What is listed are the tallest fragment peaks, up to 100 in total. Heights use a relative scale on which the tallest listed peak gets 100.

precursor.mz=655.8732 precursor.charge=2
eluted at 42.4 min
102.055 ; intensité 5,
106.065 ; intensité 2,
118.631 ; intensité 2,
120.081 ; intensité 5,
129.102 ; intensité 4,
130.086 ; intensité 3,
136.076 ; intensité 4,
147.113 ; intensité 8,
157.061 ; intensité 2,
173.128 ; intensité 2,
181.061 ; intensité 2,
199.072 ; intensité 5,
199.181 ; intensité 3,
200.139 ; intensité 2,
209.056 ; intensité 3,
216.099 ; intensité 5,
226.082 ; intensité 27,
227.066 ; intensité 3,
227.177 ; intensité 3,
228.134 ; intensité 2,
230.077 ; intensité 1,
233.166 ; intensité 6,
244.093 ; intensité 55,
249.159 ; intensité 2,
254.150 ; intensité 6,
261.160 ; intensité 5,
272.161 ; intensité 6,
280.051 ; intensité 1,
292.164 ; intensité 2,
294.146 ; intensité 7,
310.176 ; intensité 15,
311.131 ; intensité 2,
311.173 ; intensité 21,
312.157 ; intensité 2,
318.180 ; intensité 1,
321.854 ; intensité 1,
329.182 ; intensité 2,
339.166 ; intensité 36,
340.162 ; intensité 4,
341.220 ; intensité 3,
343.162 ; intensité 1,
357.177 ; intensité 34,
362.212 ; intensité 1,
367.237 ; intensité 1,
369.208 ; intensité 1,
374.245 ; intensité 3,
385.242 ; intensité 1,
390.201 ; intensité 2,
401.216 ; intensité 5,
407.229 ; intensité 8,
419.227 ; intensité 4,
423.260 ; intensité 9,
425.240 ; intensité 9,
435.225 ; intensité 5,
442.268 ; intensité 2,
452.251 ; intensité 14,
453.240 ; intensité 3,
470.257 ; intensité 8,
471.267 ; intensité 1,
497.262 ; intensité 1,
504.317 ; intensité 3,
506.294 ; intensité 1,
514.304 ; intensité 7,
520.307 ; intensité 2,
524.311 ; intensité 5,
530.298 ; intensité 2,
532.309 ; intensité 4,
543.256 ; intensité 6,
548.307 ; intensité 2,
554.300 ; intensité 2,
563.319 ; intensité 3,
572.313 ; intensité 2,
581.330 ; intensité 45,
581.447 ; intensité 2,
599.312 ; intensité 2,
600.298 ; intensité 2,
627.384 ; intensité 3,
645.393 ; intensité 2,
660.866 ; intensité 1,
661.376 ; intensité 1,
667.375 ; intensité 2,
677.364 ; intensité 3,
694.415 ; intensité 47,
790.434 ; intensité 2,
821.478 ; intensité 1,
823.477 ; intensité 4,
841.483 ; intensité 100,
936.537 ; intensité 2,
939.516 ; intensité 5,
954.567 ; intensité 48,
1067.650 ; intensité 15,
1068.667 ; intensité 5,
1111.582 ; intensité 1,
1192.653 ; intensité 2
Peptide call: ENLLFIGTLYK
Confidence: 0.99
Elemental formula: C63H99N13O17
Monoisotopic mass: 1309.7282 Da
Cleavages seen: 9 of 10
From protein: Glycosyl transferase group 1 (Celly_2631, F0R9V3)
Residues: 174-184
Order not shown by the fragments: E1-N2
Ions assigned:
102.055: a1
120.081: Imm-F
129.102: y1-H2O
130.086: y1-NH3
136.076: Imm-Y
147.113: y1
199.181: internal-LL-CO
200.139: internal-NL-CO
216.099: a2
226.082: b2-H2O
227.066: b2-NH3
227.177: internal-LL
228.134: internal-NL
233.166: internal-LF-CO
244.093: b2
254.150: internal-IGT-H2O
261.160: internal-LF
272.161: internal-IGT
292.164: y2-H2O
310.176: y2
318.180: internal-FIG
329.182: a3
339.166: b3-H2O
341.220: internal-NLL
357.177: b3
374.245: internal-LLF
385.242: internal-IGTL
419.227: internal-FIGT
423.260: y3
435.225: internal-GTLY
442.268: a4
452.251: b4-H2O
470.257: b4
506.294: y4-H2O
524.311: y4
563.319: y5-H2O
581.330: y5
600.298: b5-NH3
694.415: y6
823.477: y7-H2O
841.483: y7
954.567: y8
1067.650: y9

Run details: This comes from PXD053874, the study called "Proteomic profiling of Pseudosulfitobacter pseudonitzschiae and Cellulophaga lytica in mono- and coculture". Species in the dataset: Cellulophaga lytica and Pseudosulfitobacter pseudonitzschiae. Recorded for this sample: material: cells from agar colonies; medium: RMAR agar (1.2% agar). The digesting enzyme was trypsin. Setup: Orbitrap Exploris 480, HCD.